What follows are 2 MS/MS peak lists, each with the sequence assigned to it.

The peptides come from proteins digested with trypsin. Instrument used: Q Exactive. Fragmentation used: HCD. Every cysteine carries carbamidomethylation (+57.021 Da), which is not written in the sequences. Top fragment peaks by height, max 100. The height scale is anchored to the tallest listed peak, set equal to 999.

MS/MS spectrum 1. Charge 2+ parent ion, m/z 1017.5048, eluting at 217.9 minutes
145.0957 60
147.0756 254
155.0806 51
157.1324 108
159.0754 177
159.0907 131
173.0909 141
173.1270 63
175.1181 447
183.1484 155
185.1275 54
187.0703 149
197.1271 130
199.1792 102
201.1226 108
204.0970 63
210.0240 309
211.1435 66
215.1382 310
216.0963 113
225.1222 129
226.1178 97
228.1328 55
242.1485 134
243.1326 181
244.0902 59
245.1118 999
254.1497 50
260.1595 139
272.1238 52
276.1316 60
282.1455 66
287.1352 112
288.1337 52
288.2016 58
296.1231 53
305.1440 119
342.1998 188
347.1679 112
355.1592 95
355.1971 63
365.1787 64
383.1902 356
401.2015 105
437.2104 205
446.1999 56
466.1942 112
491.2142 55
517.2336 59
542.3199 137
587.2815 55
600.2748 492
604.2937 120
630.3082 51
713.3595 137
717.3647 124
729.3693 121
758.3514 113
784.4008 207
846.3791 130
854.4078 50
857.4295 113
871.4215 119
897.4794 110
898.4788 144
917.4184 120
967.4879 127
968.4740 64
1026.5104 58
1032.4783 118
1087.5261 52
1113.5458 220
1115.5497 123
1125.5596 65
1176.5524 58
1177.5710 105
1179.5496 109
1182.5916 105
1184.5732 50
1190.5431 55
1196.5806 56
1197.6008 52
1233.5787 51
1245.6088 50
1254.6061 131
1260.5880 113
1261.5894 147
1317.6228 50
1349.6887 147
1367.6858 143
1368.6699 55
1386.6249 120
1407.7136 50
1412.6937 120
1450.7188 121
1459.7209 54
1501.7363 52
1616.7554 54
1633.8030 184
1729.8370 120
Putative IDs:
- EIGTPIIMHDFLTGGFTAN [0.90]
Mods: none | Elemental formula: C92H140N22O28S | Monoisotopic mass: 2032.9928 Da | Precursor mass error: +1.1 ppm | Bonds covered: 7 of 18 | Neutral mass: 2032.995 Da
Explained peaks: y2-NH3 at 187.0703, y2 at 204.0970, a2 at 215.1382, int TGG at 216.0963, b2-H2O at 225.1222, b2 at 243.1326, b3-H2O at 282.1455, y3-H2O at 287.1352, y3 at 305.1440, b4-H2O at 383.1902, b4 at 401.2015, y11 at 1179.5496, b11 at 1254.6061, b12-H2O at 1349.6887, b12 at 1367.6858, b13-H2O at 1450.7188, y15-NH3 at 1616.7554, y15 at 1633.8030, b16 at 1729.8370

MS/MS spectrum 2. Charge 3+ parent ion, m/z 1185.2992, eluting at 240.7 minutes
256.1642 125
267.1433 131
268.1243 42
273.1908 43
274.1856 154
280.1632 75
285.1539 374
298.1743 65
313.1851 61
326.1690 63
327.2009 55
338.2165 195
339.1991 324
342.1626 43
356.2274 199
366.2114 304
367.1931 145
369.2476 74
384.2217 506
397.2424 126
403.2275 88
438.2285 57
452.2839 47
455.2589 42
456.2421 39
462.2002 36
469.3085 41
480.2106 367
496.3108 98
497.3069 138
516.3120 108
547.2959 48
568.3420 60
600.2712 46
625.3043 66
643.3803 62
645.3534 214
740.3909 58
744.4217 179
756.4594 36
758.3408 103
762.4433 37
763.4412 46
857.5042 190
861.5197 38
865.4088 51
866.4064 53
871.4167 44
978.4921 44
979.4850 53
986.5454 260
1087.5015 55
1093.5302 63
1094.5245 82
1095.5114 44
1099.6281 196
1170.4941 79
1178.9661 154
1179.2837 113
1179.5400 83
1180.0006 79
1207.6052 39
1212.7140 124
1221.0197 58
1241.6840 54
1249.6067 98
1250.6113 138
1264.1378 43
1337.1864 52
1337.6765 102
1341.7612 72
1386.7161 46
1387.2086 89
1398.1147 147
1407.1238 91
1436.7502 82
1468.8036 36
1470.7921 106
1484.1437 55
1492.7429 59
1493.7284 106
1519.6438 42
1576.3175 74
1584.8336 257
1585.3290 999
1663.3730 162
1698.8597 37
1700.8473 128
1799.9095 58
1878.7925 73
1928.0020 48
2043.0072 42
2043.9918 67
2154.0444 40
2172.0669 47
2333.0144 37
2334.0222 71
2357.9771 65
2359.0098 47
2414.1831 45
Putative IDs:
- QVGVPSLVVFLNKEDQVDDEELLELVELEVR at M+1 [0.99]
Mods: none | Elemental formula: C158H258N38O54 | Monoisotopic mass: 3551.8611 Da | Bonds covered: 24 of 30 | Neutral mass: 3552.876 Da (M+1 peak)
Explained peaks: int VGV at 256.1642, b3-H2O at 267.1433, b3-NH3 at 268.1243, y2 at 274.1856, int PSL-H2O at 280.1632, b3 at 285.1539, int PSL at 298.1743, a4 at 356.2274, b4-H2O at 366.2114, b4-NH3 at 367.1931, b4 at 384.2217, int VPSL at 397.2424, y3 at 403.2275, int PSLVV at 496.3108, y4 at 516.3120, int PSLVVF at 643.3803, y5 at 645.3534, y6 at 744.4217, b8-H2O at 762.4433, b8-NH3 at 763.4412, y7 at 857.5042, b9-H2O at 861.5197, y8 at 986.5454, y9 at 1099.6281, precursor-H2O+++ at 1178.9661, precursor-NH3+++ at 1179.2837, y20++ at 1207.6052, y10 at 1212.7140, y21++ at 1264.1378, y22++ at 1337.6765, y11 at 1341.7612, y23++ at 1387.2086, y24++ at 1436.7502, y12 at 1470.7921, y27-H2O++ at 1576.3175, y27++ at 1585.3290, y29++ at 1663.3730, y14 at 1700.8473, y15 at 1799.9095, y16 at 1928.0020, y17 at 2043.0072, y18-H2O at 2154.0444, y18 at 2172.0669, y20 at 2414.1831